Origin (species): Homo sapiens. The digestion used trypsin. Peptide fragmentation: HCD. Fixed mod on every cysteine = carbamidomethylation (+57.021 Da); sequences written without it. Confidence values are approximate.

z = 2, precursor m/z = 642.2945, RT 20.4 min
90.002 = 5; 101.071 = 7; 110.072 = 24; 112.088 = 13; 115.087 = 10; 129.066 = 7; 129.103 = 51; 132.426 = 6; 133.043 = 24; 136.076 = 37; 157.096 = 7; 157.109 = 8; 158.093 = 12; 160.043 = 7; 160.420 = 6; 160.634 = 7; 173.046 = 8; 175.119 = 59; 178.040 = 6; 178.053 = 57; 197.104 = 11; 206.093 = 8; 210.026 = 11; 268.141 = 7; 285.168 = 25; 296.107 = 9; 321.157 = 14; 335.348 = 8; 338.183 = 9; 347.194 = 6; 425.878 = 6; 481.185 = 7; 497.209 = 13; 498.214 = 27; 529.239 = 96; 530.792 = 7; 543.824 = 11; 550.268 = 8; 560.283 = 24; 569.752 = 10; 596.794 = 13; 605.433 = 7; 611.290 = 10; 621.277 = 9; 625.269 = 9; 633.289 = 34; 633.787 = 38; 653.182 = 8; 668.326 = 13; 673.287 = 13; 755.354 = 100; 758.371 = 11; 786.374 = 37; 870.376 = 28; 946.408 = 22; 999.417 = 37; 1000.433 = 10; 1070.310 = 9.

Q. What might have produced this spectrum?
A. AGREDSGICYR
Certainty: high
Competing matches: none in contention

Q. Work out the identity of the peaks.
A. y6 (755.354), b5 (529.239), y1 (175.119), precursor-NH3^2 (633.787), Y immonium (136.076), y8 (999.417), b8 (786.374), precursor-H2O^2 (633.289), y7 (870.376), y3 (498.214), b3 (285.168), C(cam) immonium (133.043), b9 (946.408), y2-NH3 (321.157), y5 (668.326), R-NH3 immonium (112.088), b7 (673.287), y1-NH3 (158.093), y9-NH3^2 (569.752), y4 (611.290), y2 (338.183), y1-H2O (157.109), a2 (101.071), b3-NH3 (268.141), b2 (129.066), y3-NH3 (481.185)

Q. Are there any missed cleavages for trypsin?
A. It contains 1, located after R3.

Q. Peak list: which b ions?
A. b2, b3, b5, b7, b8 and b9.